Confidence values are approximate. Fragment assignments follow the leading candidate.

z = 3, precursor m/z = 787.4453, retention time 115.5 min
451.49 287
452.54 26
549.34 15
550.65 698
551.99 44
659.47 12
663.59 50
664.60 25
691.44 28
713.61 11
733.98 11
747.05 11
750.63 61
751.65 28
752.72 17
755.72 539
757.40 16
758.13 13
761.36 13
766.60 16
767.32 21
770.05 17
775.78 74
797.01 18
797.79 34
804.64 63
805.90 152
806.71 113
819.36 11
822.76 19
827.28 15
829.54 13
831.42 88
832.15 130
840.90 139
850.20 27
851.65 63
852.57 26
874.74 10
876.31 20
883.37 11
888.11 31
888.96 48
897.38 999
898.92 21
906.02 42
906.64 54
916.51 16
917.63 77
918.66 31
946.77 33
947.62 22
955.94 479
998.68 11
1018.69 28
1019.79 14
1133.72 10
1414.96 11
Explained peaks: y(1) 451.49 | y(1) 13C 452.54 | y(2) 550.65 | y(3) 663.59 | y(3) 13C 664.60 | b(4) 691.44 | y(4) 750.63 | y(4) 13C 751.65 | b(11)^2+ 755.72 | b(5) 804.64 | b(12)^2+ 805.90 | b(13)-H2O^2+ or b(13)-NH3^2+ 840.90 | y(5) 851.65 | y(5) 13C 852.57 | b(14)-H2O^2+ 897.38 | b(14)^2+ 906.02 | b(6) 917.63 | b(6) 13C 918.66 | b(15)-H2O^2+ 946.77 | b(15)^2+ 955.94 | b(7) 1018.69 | b(7) 13C 1019.79 | b(8) 1133.72
Ranked matches:
  [+304.2071]-ASDIILTDDNFTSIVK[+304.2071]	99%
PTMs: a TMTpro tag on the N-terminus and a TMTpro tag on K16; Calculated monoisotopic mass: 2359.3132 Da; Mass error: +0.4 ppm; Backbone bonds with an ion: 10 of 15; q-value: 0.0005; Peptide ends: one end was not made by the enzyme; Order not fixed by the main ion series: A1-I4, D9-F11

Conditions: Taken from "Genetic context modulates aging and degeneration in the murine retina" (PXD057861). Sampled organism(s): Mus musculus. Experimental condition: material: retina; mixed conditions: nine mouse strains at 4, 12 and 18 months, both sexes, plus pooled carrier channel. The digest was prepared with trypsin. Data were collected with CID fragmentation on Orbitrap Eclipse. Fragments were measured at unit resolution, so match them within 0.5 m/z.